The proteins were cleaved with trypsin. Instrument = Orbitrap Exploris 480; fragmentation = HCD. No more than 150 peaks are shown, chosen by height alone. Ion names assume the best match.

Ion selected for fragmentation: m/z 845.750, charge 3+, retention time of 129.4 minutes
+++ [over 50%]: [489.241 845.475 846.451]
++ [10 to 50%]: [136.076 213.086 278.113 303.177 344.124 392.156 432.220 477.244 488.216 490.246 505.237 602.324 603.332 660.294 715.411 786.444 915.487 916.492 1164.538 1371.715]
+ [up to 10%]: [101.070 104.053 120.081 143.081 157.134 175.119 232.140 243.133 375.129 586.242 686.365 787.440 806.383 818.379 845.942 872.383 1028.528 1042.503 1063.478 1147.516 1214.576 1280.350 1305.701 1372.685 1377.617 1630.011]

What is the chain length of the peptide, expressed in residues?
Residue count: 24.

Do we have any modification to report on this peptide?
No, none.

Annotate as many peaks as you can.
175.119 y1 +R, 232.140 y2 +G, 303.177 y3 +A, 432.220 y4 +E, 489.241 y5 +G, 602.324 y6 +L, 715.411 y7 +I, 786.444 y8 +A, 915.487 y9 +E, 278.113 b2 +YN, 392.156 b3 +N, 505.237 b4 +L, 806.383 b7 +PGF, 1063.478 b10 +ADA, 1164.538 b11 +T, 375.129 b3-NH3, 488.216 b4-NH3, 477.244 a4, 213.086 internal PD, 243.133 internal IE, 344.124 internal PDM, 104.053 Imm-M, 120.081 Imm-F, 136.076 Imm-Y, 490.246 y5 13C, 603.332 y6 13C, 916.492 y9 13C

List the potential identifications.
YNNLPGFADATPDMIEAILGEAGR
Est. probability: 0.90
Could also be: none close

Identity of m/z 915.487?
m/z 915.487 corresponds to y9, i.e. the last 9 residues (EAILGEAGR), charge 1+.

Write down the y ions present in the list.
y1, y2, y3, y4, y5, y6, y7, y8 and y9.

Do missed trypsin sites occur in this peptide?
None.